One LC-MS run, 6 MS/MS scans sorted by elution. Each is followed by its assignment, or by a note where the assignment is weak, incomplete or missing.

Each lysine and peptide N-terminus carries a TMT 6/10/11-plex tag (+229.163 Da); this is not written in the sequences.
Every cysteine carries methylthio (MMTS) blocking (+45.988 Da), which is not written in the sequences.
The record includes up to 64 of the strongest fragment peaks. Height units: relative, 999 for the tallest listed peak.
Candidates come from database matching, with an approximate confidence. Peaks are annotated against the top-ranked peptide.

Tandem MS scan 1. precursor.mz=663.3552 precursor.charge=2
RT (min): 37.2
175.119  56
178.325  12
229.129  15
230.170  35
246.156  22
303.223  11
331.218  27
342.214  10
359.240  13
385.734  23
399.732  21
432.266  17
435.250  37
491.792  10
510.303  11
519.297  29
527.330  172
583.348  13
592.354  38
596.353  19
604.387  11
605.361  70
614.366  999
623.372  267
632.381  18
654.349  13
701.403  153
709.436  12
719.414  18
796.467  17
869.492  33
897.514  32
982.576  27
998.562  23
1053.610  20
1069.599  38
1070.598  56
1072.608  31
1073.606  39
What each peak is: 175.119 y1 | 229.129 y2-NH3 | 230.170 intact tag | 246.156 y2 | 303.223 a1 | 331.218 b1 | 342.214 y3-NH3 | 359.240 y3 | 432.266 b2 | 510.303 y5-NH3 | 519.297 b3 | 527.330 y5 | 596.353 y6-H3PO4 | 604.387 a4 | 614.366 p-H3PO4²⁺ | 632.381 b4 | 654.349 p-H2O²⁺ | 701.403 b5-H3PO4 | 709.436 y7-H3PO4 | 796.467 y8-H3PO4 | 869.492 b7-H3PO4 | 897.514 y9-H3PO4 | 982.576 b8-H3PO4 | 1053.610 b9-H3PO4
Suggested sequence: TTSIS[Phospho]PALAR (confidence 0.99)
Chemical formula: C51[13C]4H98N14[15N]O20P; Intensity explained: 72%; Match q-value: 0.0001; From protein: Traf2 and NCK-interacting protein kinase (Tnik, P83510)

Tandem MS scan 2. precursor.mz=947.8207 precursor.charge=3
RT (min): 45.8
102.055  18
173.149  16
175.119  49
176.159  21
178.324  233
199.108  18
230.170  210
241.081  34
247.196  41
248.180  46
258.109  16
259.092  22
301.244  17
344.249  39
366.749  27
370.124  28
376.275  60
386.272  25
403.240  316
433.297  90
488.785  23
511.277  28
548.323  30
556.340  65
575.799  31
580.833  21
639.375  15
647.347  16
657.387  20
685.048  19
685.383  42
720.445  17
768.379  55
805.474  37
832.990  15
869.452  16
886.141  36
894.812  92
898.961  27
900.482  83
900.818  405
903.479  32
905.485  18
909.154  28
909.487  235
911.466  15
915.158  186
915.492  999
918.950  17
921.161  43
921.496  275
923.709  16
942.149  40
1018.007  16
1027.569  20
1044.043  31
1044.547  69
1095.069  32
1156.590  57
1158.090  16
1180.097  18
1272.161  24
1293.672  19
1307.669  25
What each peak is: 102.055 imm E | 230.170 intact tag | 258.109 EGA internal | 376.275 y1 | 386.272 b1 | 403.240 y5²⁺ | 433.297 y2 | 511.277 y7²⁺ | 548.323 y3 | 556.340 b3-H2O | 575.799 y8²⁺ | 657.387 b4-H3PO4 | 768.379 y12²⁺ | 805.474 y5 | 903.479 y6-NH3 | 915.158 p-H3PO4³⁺ | 942.149 p-NH3³⁺ | 1044.043 y17²⁺ | 1044.547 y17²⁺+i
Suggested sequence: RTST[Phospho]PVILEGAQEETDTRDGK (confidence 0.40); RTS[Phospho]TPVILEGAQEETDTRDGK (confidence 0.35); RT[Phospho]STPVILEGAQEETDTRDGK (confidence 0.15)
Localization is not certain.
From protein: Biorientation of chromosomes in cell division protein 1-like 1 (Bod1l, E9Q6J5)

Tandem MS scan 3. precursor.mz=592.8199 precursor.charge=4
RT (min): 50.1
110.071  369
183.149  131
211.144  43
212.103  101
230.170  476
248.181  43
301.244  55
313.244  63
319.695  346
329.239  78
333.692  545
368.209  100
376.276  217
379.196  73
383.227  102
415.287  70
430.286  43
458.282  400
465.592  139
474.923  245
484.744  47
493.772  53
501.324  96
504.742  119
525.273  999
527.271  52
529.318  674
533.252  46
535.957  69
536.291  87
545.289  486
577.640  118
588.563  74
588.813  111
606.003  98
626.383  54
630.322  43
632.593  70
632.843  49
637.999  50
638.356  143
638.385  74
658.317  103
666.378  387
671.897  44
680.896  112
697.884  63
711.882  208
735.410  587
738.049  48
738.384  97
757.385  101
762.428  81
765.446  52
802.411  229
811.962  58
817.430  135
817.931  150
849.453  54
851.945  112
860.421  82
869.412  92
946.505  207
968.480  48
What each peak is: 110.071 imm H | 183.149 PI-CO internal | 211.144 PI internal | 212.103 PN internal | 230.170 intact tag | 301.244 a1 | 329.239 b1 | 333.692 b4²⁺ | 368.209 y4²⁺ | 376.276 y1 | 383.227 b5²⁺ | 415.287 GK internal | 430.286 a2 | 458.282 b2 | 474.923 b8³⁺ | 501.324 a3 | 504.742 b6²⁺ | 525.273 y2 | 529.318 b3 | 533.252 b7²⁺ | 545.289 b10³⁺ | 577.640 b11³⁺ | 588.563 p-NH3⁴⁺ | 588.813 p-NH3⁴⁺+i | 626.383 GKPN internal | 638.356 y3 | 638.385 a4 | 658.317 Y[Phospho]GK internal | 666.378 b4 | 680.896 y8²⁺ | 711.882 b8²⁺ | 735.410 y4 | 757.385 VY[Phospho]GK internal | 765.446 b5 | 802.411 y9²⁺ | 817.430 b10²⁺ | 817.931 b10²⁺+i | 849.453 y5 | 851.945 y10²⁺ | 946.505 y6
Suggested sequence: VEAHVY[Phospho]GKPNPICK (confidence 0.99)
Chemical formula: C95[13C]12H174N22[15N]3O28PS2; Intensity explained: 82%; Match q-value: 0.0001; From protein: Titin (Ttn, A2ASS6)

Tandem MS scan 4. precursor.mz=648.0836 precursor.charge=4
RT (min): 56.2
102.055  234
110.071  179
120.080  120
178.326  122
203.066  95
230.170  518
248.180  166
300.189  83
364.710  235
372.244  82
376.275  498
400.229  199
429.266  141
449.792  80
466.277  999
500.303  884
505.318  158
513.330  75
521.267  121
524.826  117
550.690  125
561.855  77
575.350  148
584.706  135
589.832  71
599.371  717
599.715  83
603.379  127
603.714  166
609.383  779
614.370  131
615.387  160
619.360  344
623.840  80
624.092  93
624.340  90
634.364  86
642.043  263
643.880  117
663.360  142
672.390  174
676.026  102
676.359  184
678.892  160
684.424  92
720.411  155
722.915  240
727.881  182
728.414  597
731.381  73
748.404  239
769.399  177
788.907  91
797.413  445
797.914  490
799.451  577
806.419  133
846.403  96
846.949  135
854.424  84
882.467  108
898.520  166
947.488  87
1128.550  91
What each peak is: 102.055 imm E | 110.071 imm H | 230.170 intact tag | 372.244 b2 | 429.266 b3 | 466.277 y4 | 500.303 b4 | 524.826 y8-H3PO4²⁺ | 575.350 y9-H3PO4²⁺ | 599.371 b5 | 624.340 y9²⁺ | 634.364 y6-H3PO4 | 643.880 y10-H3PO4²⁺ | 672.390 y11-H3PO4²⁺ | 722.915 y12-H3PO4²⁺ | 728.414 b6 | 797.413 y13-H3PO4²⁺ | 797.914 y13-H3PO4²⁺+i | 799.451 b7 | 846.403 y13²⁺ | 846.949 y14-H3PO4²⁺ | 882.467 y15-H3PO4²⁺ | 898.520 b8
Suggested sequence: AAGAVEAVCTGHTGKVS[Phospho]PPPR (confidence 0.98)
Chemical formula: C102[13C]8H184N29[15N]2O34PS2; Intensity explained: 53%; From protein: Serine/threonine-protein phosphatase 6 regulatory subunit 2 (Ppp6r2, Q8R3Q2)

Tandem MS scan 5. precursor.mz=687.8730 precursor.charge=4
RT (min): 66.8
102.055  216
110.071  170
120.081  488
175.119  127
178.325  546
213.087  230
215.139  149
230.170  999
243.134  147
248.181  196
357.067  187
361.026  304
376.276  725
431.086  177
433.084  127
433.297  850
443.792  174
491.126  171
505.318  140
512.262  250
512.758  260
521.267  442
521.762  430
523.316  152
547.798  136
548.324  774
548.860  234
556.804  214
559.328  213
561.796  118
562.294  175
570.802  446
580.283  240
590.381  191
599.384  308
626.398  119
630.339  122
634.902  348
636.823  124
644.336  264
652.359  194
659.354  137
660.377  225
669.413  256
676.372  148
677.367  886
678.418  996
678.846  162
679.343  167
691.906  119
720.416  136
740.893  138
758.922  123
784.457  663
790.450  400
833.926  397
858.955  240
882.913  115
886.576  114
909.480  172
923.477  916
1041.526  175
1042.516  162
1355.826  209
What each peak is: 102.055 imm E | 213.087 PD internal | 215.139 LT internal | 230.170 intact tag | 243.134 EI internal | 376.276 y1 | 433.297 y2 | 443.792 b4²⁺ | 491.126 PDCE internal | 548.324 y3 | 548.860 b6²⁺ | 590.381 b7-H2O²⁺ | 599.384 b7²⁺ | 634.902 b8²⁺ | 659.354 y4-H2O | 669.413 b9-H2O²⁺ | 677.367 y4 | 678.418 b9²⁺ | 784.457 b11²⁺ | 790.450 y5 | 858.955 b12²⁺ | 886.576 b4 | 923.477 b13²⁺ | 1355.826 b9
Suggested sequence: LKGEPLTASPDCEIIEDGK (confidence 0.99)
Chemical formula: C111[13C]12H205N24[15N]3O38S2; Intensity explained: 55%; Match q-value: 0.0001; From protein: Titin (Ttn, A2ASS6)

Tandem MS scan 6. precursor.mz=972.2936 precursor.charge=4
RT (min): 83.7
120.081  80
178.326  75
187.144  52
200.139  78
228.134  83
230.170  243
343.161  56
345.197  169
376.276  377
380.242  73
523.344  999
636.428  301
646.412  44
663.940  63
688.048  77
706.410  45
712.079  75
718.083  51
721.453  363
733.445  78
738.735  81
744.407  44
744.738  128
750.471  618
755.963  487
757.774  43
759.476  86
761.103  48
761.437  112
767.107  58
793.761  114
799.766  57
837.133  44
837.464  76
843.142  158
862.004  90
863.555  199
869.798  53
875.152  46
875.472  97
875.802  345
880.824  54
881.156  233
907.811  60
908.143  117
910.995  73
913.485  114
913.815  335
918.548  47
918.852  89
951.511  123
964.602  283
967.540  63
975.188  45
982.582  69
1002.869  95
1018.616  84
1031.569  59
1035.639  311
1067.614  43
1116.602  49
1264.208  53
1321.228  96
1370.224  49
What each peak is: 120.081 imm F | 200.139 NI-CO internal | 228.134 NI internal | 230.170 intact tag | 343.161 LDN internal | 345.197 b1 | 376.276 y1 | 380.242 b3²⁺ | 523.344 y2 | 636.428 y3 | 663.940 b6²⁺ | 721.453 b7²⁺ | 733.445 y4-NH3 | 750.471 y4 | 755.963 b8-H3PO4²⁺ | 759.476 b3 | 837.133 b16³⁺ | 837.464 b16³⁺+i | 863.555 y5 | 875.472 b17³⁺ | 913.485 b18³⁺ | 913.815 b18³⁺+i | 964.602 y6 | 1018.616 y7-NH3 | 1035.639 y7 | 1116.602 b14-NH3²⁺
Suggested sequence: DGKPLKDS[Phospho]PNIQTSFLDNIATLNIFK (confidence 0.90)
Chemical formula: C162[13C]16H290N37[15N]4O52P; Intensity explained: 64%; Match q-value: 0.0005; From protein: Titin (Ttn, A2ASS6)

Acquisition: Organism(s): Mus musculus. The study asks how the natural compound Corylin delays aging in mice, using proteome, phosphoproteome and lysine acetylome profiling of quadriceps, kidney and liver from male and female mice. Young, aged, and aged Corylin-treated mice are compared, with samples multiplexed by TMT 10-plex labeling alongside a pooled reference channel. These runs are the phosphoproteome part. The sample: strain: C57BL/6J; material: quadriceps muscle; extract: TiO2 phosphopeptide enrichment (acetyl-lysine flow-through); sex: male; mixed groups: young, aged, aged + Corylin, pooled reference. Digested with trypsin. The instrument in this experiment was Orbitrap Fusion Lumos.